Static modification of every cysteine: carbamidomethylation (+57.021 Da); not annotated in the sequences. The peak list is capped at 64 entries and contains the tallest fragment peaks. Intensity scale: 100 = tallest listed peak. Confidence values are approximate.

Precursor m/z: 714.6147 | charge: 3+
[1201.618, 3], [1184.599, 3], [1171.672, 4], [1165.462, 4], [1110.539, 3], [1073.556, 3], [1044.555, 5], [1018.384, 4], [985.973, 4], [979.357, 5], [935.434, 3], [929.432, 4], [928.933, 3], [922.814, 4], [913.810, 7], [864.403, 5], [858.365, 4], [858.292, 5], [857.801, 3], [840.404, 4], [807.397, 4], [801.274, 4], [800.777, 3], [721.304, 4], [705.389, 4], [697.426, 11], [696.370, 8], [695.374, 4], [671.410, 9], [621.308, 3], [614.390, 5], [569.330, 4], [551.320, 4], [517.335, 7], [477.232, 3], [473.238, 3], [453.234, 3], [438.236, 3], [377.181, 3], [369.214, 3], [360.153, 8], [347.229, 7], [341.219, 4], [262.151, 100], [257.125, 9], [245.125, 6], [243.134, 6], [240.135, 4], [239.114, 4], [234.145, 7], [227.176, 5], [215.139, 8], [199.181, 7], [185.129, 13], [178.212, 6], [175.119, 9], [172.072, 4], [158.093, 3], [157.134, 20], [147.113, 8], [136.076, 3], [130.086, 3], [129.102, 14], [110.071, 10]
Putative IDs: {"ALLEN(+0.98)CDCFCHDENESK": "firm, 98%"}
Modified residues: deamidation on N5; Formula: C85H128N24O35S3; Theoretical neutral mass: 2140.8136 Da; Error: +4.0 ppm; Share of listed intensity explained: 28%; Backbone bonds with an ion: 11 of 16
Peak assignments: [(110.071, "immonium H"), (129.102, "y1-H2O"), (130.086, "y1-NH3"), (147.113, "y1"), (157.134, "a2"), (185.129, "b2"), (234.145, "y2"), (477.232, "y4"), (721.304, "y6"), (800.777, "y12(2+)"), (801.274, "y12(2+)+i"), (858.292, "y13(2+)"), (858.365, "y7"), (913.810, "y14-H2O(2+)"), (922.814, "y14(2+)"), (979.357, "y15(2+)"), (1018.384, "y8"), (1165.462, "y9")]

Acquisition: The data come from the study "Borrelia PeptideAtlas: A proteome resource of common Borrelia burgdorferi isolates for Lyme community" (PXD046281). The specimen is from Borreliella burgdorferi. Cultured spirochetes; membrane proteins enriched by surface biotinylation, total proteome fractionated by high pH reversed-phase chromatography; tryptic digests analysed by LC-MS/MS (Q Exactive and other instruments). Conditions of this sample: run type: fraction series; strain: B31-5A4; extract: total proteome, high pH reversed-phase fractionation; fraction: fraction 7.